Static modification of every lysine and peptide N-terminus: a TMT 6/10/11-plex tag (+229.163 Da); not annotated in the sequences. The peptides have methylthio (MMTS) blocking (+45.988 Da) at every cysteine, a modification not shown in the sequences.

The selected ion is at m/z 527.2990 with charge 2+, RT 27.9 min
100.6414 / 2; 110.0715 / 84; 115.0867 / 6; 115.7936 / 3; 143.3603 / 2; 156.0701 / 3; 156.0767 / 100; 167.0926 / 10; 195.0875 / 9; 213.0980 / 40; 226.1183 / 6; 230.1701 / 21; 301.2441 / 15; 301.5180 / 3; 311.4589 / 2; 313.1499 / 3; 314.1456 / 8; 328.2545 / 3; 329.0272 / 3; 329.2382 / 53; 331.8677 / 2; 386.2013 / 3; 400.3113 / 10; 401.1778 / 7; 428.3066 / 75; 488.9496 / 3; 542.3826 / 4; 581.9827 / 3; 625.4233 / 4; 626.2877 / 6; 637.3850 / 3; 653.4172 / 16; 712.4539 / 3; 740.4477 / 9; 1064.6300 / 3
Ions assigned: 156.0767: y1, 213.0980: y2, 314.1456: y3, 401.1778: y4, 626.2877: y6, 329.2382: b1, 428.3066: b2, 653.4172: b4, 740.4477: b5, 195.0875: y2-H2O, 301.2441: a1, 400.3113: a2, 625.4233: a4, 712.4539: a5, 226.1183: int(PQ), 313.1499: int(PQS), 110.0715: Imm-H, 230.1701: intact tag
Possible peptides:
#1 VVPQSTGH (high, 99%)
Molecular formula: C43[13C]4H77N12[15N]O14
Monoisotopic mass: 1052.5817 Da
Mass error: +1.6 ppm
Backbone bonds with an ion: 6 of 7
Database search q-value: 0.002
Protein: Dehydrogenase/reductase SDR family member 11 (DHRS11, A0A2Z6DUF7)
Position in protein: 157-164
Taxon: Oryctolagus cuniculus
Neutral mass: 1052.583 Da
Termini: one end was not made by the enzyme

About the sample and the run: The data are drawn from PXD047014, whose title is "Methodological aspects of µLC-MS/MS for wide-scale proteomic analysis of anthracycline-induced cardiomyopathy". Species sampled: Oryctolagus cuniculus. Digestion enzyme: trypsin. The instrument in this experiment was Q Exactive; ions were fragmented by HCD.